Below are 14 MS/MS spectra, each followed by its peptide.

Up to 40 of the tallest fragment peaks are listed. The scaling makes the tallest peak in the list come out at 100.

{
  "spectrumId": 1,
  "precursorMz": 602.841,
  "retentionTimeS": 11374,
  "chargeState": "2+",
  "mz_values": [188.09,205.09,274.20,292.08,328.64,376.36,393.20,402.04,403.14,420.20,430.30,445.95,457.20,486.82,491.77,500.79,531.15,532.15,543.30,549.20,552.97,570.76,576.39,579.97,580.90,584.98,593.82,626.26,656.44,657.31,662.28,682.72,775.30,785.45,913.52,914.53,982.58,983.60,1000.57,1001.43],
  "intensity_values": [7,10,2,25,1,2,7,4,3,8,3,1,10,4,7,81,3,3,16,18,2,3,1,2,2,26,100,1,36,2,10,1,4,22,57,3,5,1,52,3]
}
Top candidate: [TMT6plex]-TVIIEQSW
Match confidence: confident, 99%
Formula: C53[13C]4H90N11[15N]O16; Measured neutral mass: 1203.667 Da; Order taken from the database: T1-V2
Assignments: 188.09: y1-NH3, 205.09: y1, 274.20: y2-H2O, 292.08: y2, 420.20: y3, 430.30: b2, 531.15: y4-H2O, 543.30: b3, 549.20: y4, 593.82: parent-H2O 2+, 656.44: b4, 657.31: b4 M+1, 662.28: y5, 775.30: y6, 785.45: b5, 913.52: b6, 914.53: b6 M+1, 982.58: b7-H2O, 1000.57: b7, 1001.43: b7 M+1

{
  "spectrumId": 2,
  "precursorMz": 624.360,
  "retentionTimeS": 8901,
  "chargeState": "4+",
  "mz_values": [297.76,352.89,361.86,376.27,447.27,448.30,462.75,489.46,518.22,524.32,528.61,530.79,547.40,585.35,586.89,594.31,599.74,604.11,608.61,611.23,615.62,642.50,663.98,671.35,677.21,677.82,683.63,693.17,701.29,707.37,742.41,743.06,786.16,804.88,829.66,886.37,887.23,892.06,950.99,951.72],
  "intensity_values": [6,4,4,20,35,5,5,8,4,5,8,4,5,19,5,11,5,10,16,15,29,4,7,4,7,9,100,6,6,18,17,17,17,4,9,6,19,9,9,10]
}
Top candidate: [TMT6plex]-LLLK[TMT6plex]EPMTVSSDQM[Oxidation]AK[TMT6plex]
Match confidence: confident, 99%
Formula: C101[13C]12H195N22[15N]3O32S2; Protein match: Carbonic anhydrase 3 (Ca3, P14141); Taxon: Rattus norvegicus; Measured neutral mass: 2493.411 Da; Order taken from the database: L1-E5, P6-T8
Assignments: 297.76: y3 2+, 361.86: y4 2+, 376.27: y1, 447.27: y2, 448.30: y2 M+1, 462.75: y6 2+, 528.61: b5 2+, 594.31: y3, 693.17: b8 2+, 742.41: b9 2+, 786.16: b10 2+, 829.66: b11 2+, 887.23: b12 2+, 950.99: b13 2+

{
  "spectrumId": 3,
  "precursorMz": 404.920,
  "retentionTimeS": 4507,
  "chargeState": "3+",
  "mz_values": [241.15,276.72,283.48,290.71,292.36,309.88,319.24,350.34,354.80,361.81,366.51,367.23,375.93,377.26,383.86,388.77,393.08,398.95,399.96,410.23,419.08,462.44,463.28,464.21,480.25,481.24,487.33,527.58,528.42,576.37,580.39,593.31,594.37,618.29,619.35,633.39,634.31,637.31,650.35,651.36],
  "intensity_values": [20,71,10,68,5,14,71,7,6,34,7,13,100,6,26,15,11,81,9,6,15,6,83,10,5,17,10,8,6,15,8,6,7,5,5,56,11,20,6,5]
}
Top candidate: [TMT6plex]-HNVGLSK[TMT6plex]
Match confidence: confident, 99%
Formula: C48[13C]8H95N13[15N]2O14; Measured neutral mass: 1211.738 Da; Order taken from the database: none
Assignments: 241.15: b2 2+, 290.71: b3 2+, 319.24: b4 2+, 367.23: b1, 375.93: b5 2+, 398.95: parent-H2O 3+, 410.23: b6-H2O 2+, 419.08: b6 2+, 463.28: y2, 481.24: b2, 576.37: y3, 580.39: b3, 633.39: y4, 634.31: y4 M+1, 637.31: b4

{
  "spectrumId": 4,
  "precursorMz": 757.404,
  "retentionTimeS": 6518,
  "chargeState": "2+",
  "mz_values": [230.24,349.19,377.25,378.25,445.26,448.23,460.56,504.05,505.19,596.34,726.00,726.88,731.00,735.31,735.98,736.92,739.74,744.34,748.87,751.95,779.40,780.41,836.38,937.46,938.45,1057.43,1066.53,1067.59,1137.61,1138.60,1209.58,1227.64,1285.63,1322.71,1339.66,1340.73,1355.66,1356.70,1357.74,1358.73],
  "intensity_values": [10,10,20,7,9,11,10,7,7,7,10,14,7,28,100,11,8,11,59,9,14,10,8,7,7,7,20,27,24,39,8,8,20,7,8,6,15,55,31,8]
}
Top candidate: [TMT6plex]-FAGTETTSTTLR
Match confidence: confident, 99%
Formula: C62[13C]4H109N16[15N]O23; Measured neutral mass: 1512.793 Da; Order taken from the database: G3-E5, S8-L11
Assignments: 349.19: a1, 377.25: b1, 378.25: b1 M+1, 448.23: b2, 735.31: b5, 748.87: parent-H2O 2+, 779.40: y7, 836.38: b6, 937.46: b7, 1066.53: y10, 1137.61: y11, 1209.58: b10-NH3, 1322.71: b11-NH3, 1339.66: b11, 1340.73: b11 M+1

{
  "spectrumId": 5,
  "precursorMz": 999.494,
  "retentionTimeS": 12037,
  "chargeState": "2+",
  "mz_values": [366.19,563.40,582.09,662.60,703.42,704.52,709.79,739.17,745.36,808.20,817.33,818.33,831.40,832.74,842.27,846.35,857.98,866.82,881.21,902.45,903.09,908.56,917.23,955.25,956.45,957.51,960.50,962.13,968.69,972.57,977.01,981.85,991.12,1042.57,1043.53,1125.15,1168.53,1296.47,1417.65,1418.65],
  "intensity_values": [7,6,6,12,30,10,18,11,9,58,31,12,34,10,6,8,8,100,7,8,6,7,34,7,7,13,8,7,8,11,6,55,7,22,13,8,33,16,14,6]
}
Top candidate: [TMT6plex]-IC[Carbamidomethyl]TVQPNPDYGSAVTF
Match confidence: probable, 85%
Formula: C86[13C]4H137N20[15N]O28S; Measured neutral mass: 1996.973 Da; Order taken from the database: I1-V4, P6-N7, P8-Y10, G11-A13, V14-F16
Assignments: 366.19: y3, 563.40: y6-H2O, 703.42: b4, 704.52: b4 M+1, 831.40: b5, 956.45: y9, 1042.57: b7, 1043.53: b7 M+1, 1417.65: b10, 1418.65: b10 M+1

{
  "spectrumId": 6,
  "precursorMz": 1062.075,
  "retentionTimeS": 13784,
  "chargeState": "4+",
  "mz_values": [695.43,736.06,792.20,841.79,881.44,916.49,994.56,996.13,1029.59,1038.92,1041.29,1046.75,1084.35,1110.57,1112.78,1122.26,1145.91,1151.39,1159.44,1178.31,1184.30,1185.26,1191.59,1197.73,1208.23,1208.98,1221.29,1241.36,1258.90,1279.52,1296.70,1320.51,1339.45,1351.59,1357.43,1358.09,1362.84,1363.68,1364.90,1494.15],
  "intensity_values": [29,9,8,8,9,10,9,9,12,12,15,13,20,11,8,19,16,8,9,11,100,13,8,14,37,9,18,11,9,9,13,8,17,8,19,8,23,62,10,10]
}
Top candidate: [TMT6plex]-GALLANFLTQGQVC[Carbamidomethyl]C[Carbamidomethyl]NGTRVFVQK[TMT6plex]EIADAFTK[TMT6plex] as its M+1 isotope
Match confidence: probable, 95%
Formula: C180[13C]12H310N47[15N]3O53S2; Protein match: 4-trimethylaminobutyraldehyde dehydrogenase (Aldh9a1, Q9JLJ3); Taxon: Rattus norvegicus; Measured neutral mass: 4244.271 Da (M+1 peak); Order taken from the database: G1-A2, A5-N6, G11-V13, C14-E25, A27-D28, A29-K32
Assignments: 695.43: y4, 881.44: y6, 916.49: b7, 994.56: y7, 1029.59: b8, 1038.92: y23 3+, 1084.35: b25 3+, 1110.57: y25 3+, 1112.78: b9-H2O, 1145.91: b19 2+ or b27 3+, 1159.44: y26 3+, 1184.30: b28 3+, 1191.59: y17 2+ or y27-H2O 3+, 1221.29: y28 3+, 1258.90: b10 or y29 3+, 1296.70: y30 3+, 1351.59: y19 2+, 1494.15: y22 2+

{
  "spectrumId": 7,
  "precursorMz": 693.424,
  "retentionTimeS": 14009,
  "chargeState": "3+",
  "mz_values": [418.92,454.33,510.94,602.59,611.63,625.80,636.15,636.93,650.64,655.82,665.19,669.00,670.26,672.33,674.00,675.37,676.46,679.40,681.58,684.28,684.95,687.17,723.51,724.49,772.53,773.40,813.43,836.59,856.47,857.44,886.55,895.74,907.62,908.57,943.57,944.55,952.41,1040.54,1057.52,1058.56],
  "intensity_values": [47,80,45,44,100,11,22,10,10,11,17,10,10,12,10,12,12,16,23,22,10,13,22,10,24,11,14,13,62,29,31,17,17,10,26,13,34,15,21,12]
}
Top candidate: [TMT6plex]-GLPLILAINSPATAEVIR as its M+1 isotope
Match confidence: probable, 90%
Formula: C92[13C]4H166N23[15N]O26; Protein match: Aldehyde oxidase 3 (Aox3, Q5QE80); Taxon: Rattus norvegicus; Measured neutral mass: 2077.250 Da (M+1 peak); Order taken from the database: G1-I5, P11-V16
Assignments: 418.92: b6 2+, 454.33: b7 2+, 510.94: b8 2+, 602.59: b10-H2O 2+, 611.63: b10 2+, 669.00: y13-H2O 2+, 723.51: b5, 724.49: b5 M+1, 772.53: b14-H2O 2+, 836.59: b6, 856.47: y8, 857.44: y8 M+1, 886.55: b16-H2O 2+, 895.74: b16 2+, 907.62: b7, 908.57: b7 M+1, 943.57: y9, 944.55: y9 M+1, 952.41: b17 2+, 1040.54: y10-NH3, 1057.52: y10, 1058.56: y10 M+1

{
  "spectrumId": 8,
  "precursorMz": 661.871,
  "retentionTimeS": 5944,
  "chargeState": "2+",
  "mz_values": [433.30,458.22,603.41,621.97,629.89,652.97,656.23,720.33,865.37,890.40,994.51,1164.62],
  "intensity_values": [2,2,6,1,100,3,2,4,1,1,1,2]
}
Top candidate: [TMT6plex]-VEM[Oxidation]DAVGK[TMT6plex]
Match confidence: probable, 90%
Formula: C51[13C]8H101N11[15N]2O18S; Protein match: Carbamoyl-phosphate synthase [ammonia], mitochondrial (Cps1, P07756); Taxon: Rattus norvegicus; Measured neutral mass: 1321.727 Da; Order taken from the database: M3-D4, A5-V6, G7-K8
Assignments: 433.30: y2, 458.22: b2, 603.41: y4, 652.97: parent-H2O 2+, 720.33: b4, 890.40: b6, 994.51: y7

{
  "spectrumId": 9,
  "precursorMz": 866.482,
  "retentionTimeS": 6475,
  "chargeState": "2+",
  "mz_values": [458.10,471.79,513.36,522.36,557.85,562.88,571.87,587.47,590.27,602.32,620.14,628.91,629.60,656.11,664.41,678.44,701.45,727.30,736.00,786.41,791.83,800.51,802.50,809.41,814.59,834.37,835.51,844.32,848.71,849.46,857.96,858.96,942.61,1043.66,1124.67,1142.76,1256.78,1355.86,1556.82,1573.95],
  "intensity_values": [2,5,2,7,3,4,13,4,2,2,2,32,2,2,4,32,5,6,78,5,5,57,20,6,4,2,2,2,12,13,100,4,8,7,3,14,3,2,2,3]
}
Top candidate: [TMT6plex]-K[TMT6plex]NLQTVNVDEN
Match confidence: confident, 99%
Formula: C68[13C]8H128N18[15N]2O25; Measured neutral mass: 1730.949 Da; Order taken from the database: none
Assignments: 458.10: y4-H2O, 522.36: b5 2+, 571.87: b6 2+, 587.47: b1, 590.27: y5, 628.91: b7 2+, 678.44: b8 2+, 701.45: b2, 736.00: b9 2+, 800.51: b10 2+, 814.59: b3, 857.96: parent-H2O 2+, 942.61: b4, 1043.66: b5, 1124.67: b6-H2O, 1142.76: b6, 1256.78: b7, 1355.86: b8

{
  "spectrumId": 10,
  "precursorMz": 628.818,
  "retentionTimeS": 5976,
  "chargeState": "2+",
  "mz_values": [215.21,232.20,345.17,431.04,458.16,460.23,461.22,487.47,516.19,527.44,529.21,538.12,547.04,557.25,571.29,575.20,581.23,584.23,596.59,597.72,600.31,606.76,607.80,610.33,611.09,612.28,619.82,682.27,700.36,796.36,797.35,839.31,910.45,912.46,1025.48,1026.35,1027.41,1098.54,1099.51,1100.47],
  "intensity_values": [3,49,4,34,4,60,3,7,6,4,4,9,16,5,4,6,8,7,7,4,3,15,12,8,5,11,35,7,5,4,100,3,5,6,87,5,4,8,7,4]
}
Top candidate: [TMT6plex]-TSYTN[Deamidated]LDGR
Match confidence: confident, 99%
Formula: C50[13C]4H86N13[15N]O20; Measured neutral mass: 1255.621 Da; Order taken from the database: T1-S2, G8-R9
Assignments: 232.20: y2, 460.23: y4, 461.22: y4 M+1, 557.25: y5-H2O, 575.20: y5, 581.23: b3, 619.82: parent-H2O 2+, 682.27: b4, 797.35: b5, 839.31: y7, 910.45: b6, 1025.48: b7, 1026.35: b7 M+1

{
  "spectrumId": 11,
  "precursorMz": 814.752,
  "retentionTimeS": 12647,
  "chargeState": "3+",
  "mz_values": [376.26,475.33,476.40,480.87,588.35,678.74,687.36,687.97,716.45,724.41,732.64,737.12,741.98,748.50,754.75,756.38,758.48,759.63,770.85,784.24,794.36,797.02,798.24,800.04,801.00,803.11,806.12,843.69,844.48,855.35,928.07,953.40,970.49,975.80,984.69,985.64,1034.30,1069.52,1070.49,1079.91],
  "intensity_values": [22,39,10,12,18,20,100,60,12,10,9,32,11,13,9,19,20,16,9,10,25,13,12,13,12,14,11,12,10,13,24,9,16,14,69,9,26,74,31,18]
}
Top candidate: DHGDLAFVDVPNDSPFQIVK[TMT6plex]
Match confidence: confident, 99%
Formula: C108[13C]4H169N26[15N]O34; Protein match: Arginase-1 (Arg1, P07824); Taxon: Rattus norvegicus; Measured neutral mass: 2441.234 Da; Order taken from the database: D1-F7, P11-S14, P15-F16
Assignments: 376.26: y1, 475.33: y2, 476.40: y2 M+1, 480.87: y6 2+, 588.35: y3, 687.36: y10 2+, 716.45: y4, 737.12: y11 2+, 741.98: b14 2+, 756.38: b7, 794.36: y12 2+, 855.35: b8, 928.07: b17 2+, 953.40: y15 2+ or b9-NH3, 970.49: b9, 984.69: b18 2+, 1034.30: b19 2+, 1069.52: b10, 1070.49: b10 M+1

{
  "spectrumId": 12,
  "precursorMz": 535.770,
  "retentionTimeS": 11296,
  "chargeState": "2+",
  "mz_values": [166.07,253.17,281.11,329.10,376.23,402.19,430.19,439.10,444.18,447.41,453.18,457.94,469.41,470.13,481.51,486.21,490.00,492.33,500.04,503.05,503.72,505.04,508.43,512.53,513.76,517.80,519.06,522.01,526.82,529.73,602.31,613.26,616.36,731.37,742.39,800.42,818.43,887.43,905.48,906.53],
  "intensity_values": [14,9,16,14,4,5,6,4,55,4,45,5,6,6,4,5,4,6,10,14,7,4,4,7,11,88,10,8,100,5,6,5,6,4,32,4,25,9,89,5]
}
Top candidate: [TMT6plex]-VTWDSSF
Match confidence: confident, 99%
Formula: C47[13C]4H72N9[15N]O15; Protein match: Coronin (Coro1c, A6J220); Taxon: Rattus norvegicus; Measured neutral mass: 1069.525 Da; Order taken from the database: none
Assignments: 166.07: y1, 253.17: y2, 329.10: b1, 430.19: b2, 526.82: parent-H2O 2+, 616.36: b3, 731.37: b4, 742.39: y6, 800.42: b5-H2O, 818.43: b5, 887.43: b6-H2O, 905.48: b6, 906.53: b6 M+1

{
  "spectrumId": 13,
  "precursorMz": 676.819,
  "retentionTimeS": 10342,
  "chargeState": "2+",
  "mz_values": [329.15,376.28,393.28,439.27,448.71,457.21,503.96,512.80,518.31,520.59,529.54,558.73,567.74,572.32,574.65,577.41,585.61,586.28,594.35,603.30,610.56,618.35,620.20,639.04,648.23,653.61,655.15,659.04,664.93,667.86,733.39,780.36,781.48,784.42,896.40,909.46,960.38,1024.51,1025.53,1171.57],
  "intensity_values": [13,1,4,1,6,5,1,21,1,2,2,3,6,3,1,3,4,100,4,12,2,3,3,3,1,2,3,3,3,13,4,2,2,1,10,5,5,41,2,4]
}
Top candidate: [TMT6plex]-YPQDYQFY
Match confidence: confident, 99%
Formula: C63[13C]4H86N11[15N]O18; Protein match: Translocon-associated protein subunit alpha (Ssr1, Q7TPJ0); Taxon: Rattus norvegicus; Measured neutral mass: 1351.623 Da; Order taken from the database: P2-Q3
Assignments: 329.15: y2, 393.28: b1, 457.21: y3, 603.30: y4-NH3, 618.35: b3, 620.20: y4, 667.86: parent-H2O 2+, 733.39: b4, 896.40: b5, 960.38: y7, 1024.51: b6, 1025.53: b6 M+1, 1171.57: b7

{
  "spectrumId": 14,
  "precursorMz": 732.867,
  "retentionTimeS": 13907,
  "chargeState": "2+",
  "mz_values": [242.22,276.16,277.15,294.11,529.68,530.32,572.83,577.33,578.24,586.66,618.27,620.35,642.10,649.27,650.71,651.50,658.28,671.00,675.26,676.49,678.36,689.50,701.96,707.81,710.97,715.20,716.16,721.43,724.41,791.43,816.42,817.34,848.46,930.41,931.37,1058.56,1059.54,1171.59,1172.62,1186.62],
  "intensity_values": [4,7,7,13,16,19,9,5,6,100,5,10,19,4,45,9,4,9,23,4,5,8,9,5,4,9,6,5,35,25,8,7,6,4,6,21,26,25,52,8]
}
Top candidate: [TMT6plex]-LDDGWNQIQF
Match confidence: confident, 99%
Formula: C64[13C]4H98N15[15N]O20; Measured neutral mass: 1463.719 Da; Order taken from the database: L1-W5, Q9-F10
Assignments: 276.16: y2-H2O, 294.11: y2, 649.27: y5, 816.42: b5, 930.41: b6, 1058.56: b7, 1171.59: b8

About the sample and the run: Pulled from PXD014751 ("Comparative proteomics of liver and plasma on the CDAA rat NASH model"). Origin (species): Rattus norvegicus. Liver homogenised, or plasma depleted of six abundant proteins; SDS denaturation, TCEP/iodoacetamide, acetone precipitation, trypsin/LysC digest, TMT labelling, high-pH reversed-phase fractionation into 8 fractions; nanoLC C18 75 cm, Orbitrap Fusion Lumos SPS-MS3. Recorded for this sample: strain: Han Wistar (RjHan:WI); time: 12 weeks on diet; diet: CDAA and CSAA animals mixed in one TMT plex. The protein sample was treated with trypsin for digestion. Acquired on Orbitrap Fusion Lumos with CID. MS2 resolution: low (0.5 m/z tolerance).